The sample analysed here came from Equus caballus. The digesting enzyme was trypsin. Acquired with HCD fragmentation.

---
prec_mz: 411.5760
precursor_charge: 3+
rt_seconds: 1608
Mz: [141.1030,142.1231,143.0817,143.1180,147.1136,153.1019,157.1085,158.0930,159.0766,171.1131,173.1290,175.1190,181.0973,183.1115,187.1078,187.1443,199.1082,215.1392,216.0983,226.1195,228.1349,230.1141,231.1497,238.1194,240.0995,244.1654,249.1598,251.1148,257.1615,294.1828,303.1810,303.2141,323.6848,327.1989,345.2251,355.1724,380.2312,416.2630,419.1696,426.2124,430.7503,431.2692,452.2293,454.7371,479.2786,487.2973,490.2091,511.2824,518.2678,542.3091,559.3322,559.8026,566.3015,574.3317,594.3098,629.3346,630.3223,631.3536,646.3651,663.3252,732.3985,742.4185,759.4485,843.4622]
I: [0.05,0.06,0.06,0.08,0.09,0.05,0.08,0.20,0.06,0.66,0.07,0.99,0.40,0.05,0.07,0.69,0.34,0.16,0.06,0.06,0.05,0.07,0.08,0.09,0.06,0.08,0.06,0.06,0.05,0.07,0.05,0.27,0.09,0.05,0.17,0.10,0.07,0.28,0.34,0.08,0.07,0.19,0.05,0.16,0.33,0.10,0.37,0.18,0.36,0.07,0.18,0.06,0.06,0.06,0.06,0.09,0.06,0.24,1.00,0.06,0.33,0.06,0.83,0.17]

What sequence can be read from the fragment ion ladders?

The precursor, m/z 411.5760 with charge state 3+, has neutral mass 1231.706 Da.

y series from the C-terminal end, starting value H2O + H+ (19.018):
y1 147.1136: +128.0958 = K
y2 303.2141: +156.1005 = R
y3 431.2692: +128.0551 = Q
y4 559.3322: +128.0630 = Q
y5 646.3651: +87.0329 = S
y6 759.4485: +113.0834 = L/I
End of the y ladder to MH+: 473.26 = a gap (residues unknown)

The steps fix <gap 473.26>LSQQRK, where a mass stands for residues that they leave open. I and L are not distinguished.

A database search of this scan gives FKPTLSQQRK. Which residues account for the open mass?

473.26: FKPT, 473.264 by calculation
Total: 1231.704 Da calculated, 1231.706 Da from the precursor.

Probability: 0.99
Fragment annotation: 147.1136 y1+, 294.1828 b5++, 303.2141 y2+, 323.6848 y5++, 345.2251 a3+, 380.2312 y6++, 430.7503 y7++, 431.2692 y3+, 479.2786 y8++, 542.3091 y4-NH3+, 559.3322 y4+, 629.3346 y5-NH3+, 646.3651 y5+, 742.4185 y6-NH3+, 759.4485 y6+, 843.4622 y7-NH3+